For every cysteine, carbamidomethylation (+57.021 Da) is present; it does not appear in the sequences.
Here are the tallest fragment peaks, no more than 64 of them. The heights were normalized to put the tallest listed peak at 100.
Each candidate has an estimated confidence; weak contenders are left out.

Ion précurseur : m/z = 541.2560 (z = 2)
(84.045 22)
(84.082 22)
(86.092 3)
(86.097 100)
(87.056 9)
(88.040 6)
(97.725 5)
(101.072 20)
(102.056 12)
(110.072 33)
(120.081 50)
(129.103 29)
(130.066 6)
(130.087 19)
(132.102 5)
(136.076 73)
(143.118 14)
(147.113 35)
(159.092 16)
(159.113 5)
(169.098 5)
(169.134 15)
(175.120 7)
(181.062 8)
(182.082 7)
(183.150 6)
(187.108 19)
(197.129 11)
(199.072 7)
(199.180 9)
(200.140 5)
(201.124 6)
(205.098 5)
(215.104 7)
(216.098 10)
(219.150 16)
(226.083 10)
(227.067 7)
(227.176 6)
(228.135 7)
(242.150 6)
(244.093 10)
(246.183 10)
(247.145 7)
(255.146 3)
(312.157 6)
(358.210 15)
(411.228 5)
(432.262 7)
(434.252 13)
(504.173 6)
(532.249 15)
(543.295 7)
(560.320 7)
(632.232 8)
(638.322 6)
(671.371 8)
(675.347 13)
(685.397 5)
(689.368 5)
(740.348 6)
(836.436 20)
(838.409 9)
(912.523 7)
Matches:
- QDYDQWVK: almost certain, 99%
Modifications: none
Molecular formula: C49H68N12O16
Share of listed intensity explained: 42%
Bonds covered: 6 of 7
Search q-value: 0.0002
Fragment annotation:
- 147.113: y1
- 246.183: y2
- 432.262: y3
- 560.320: y4
- 675.347: y5
- 838.409: y6
- 244.093: b2
- 129.103: y1-H2O
- 130.087: y1-NH3
- 543.295: y4-NH3
- 226.083: b2-H2O
- 227.067: b2-NH3
- 504.173: b4-H2O
- 632.232: b5-H2O
- 101.072: a1
- 216.098: a2
- 532.249: precursor-H2O^2
- 84.045: Q-NH3 immonium
- 84.082: K-NH3 immonium
- 88.040: D immonium
- 136.076: Y immonium
- 159.092: W immonium

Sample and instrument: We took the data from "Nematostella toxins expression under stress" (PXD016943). Origin (species): Nematostella vectensis. The sample: material: whole polyps (3 females pooled); strain: North Carolina population; treatment: control (20 °C, normal conditions). The proteins had been digested by trypsin. The peptide ions were fragmented by HCD; the mass spectrometer was Q Exactive.